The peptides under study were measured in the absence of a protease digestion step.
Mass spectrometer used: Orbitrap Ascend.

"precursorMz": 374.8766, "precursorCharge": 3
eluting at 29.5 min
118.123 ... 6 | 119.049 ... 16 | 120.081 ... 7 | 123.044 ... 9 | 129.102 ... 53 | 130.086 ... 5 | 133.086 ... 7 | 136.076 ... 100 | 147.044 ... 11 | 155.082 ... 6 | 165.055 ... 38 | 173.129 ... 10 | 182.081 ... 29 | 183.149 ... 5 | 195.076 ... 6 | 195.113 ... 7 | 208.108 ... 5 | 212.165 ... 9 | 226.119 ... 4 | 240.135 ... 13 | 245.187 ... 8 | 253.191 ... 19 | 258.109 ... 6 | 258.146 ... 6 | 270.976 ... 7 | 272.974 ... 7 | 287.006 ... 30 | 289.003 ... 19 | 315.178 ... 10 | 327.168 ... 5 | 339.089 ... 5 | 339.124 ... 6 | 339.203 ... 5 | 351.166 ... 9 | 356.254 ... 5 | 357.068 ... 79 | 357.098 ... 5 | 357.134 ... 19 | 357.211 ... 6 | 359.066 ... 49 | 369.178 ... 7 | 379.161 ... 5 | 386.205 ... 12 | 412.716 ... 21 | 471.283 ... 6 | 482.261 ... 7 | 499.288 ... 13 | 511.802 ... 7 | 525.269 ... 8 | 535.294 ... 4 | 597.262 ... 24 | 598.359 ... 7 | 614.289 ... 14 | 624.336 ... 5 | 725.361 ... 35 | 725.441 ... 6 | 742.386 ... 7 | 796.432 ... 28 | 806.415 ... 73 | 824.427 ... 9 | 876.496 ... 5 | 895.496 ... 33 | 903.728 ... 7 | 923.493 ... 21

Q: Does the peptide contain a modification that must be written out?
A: No modifications to list.

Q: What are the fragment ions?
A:
182.081	y1
525.269	y4
624.336	y5
258.146	b2
386.205	b3
499.288	b4
598.359	b5
379.161	y3-H2O
240.135	b2-H2O
369.178	b3-NH3
482.261	b4-NH3
136.076	imm Y

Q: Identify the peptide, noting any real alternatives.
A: KEQLVKNTY
Assignment confidence: 99%

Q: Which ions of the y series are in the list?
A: y1, y4 and y5.

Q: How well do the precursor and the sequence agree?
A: The m/z should be 374.8766 in theory, so the error is -0.1 ppm.